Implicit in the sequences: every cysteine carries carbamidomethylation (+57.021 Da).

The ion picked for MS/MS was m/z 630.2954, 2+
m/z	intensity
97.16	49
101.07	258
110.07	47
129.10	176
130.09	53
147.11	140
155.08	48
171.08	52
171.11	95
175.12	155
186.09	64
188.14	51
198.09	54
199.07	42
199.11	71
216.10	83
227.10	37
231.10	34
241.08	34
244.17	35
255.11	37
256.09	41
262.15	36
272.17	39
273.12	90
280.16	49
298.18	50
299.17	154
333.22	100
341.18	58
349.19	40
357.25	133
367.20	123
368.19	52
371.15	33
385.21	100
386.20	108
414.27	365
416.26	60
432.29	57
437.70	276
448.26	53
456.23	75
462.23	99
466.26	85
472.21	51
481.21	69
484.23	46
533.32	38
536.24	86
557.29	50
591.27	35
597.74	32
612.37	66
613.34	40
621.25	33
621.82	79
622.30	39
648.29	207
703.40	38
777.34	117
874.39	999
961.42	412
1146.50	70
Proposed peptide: LGQSPEGEEASR (prob. 99%)
Formula: C50H82N16O22
Calculated monoisotopic mass: 1258.5790 Da
Matched intensity: 59%
Bonds covered: 10 of 11
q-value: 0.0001
Source protein: Calcium/calmodulin-dependent protein kinase type 1B (Pnck, Q9QYK9)
Protein positions: 313-324
Neutral mass: 1258.576 Da
Stretches of unproven order: E9-A10
Peaks accounted for: imm(Q) 101.07; b2 171.11; y1 175.12; GQ internal 186.09; QS-H2O internal 198.09; PE-CO internal 199.11; QS internal 216.10; PE internal 227.10; GQS-H2O internal 255.11; y2 262.15; GQS internal 273.12; b3 299.17; b4-H2O 368.19; SPEG internal 371.15; b4 386.20; y8²⁺ 437.70; y4 462.23; y9-H2O²⁺ 472.21; y9²⁺ 481.21; y10-H2O²⁺ 536.24; y5 591.27; y6 648.29; y7 777.34; y8 874.39; y9 961.42; y11 1146.50

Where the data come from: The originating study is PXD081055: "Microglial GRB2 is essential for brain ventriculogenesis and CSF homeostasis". Sample species: Mus musculus. Sample conditions: material: whole brain; genotype: microglia-specific Grb2 knockout (Cx3cr1-Cre Grb2 fl/fl); health: hydrocephalus. The proteins underwent trypsin digestion. The peptide ions were fragmented by HCD; the mass spectrometer was Q Exactive Plus.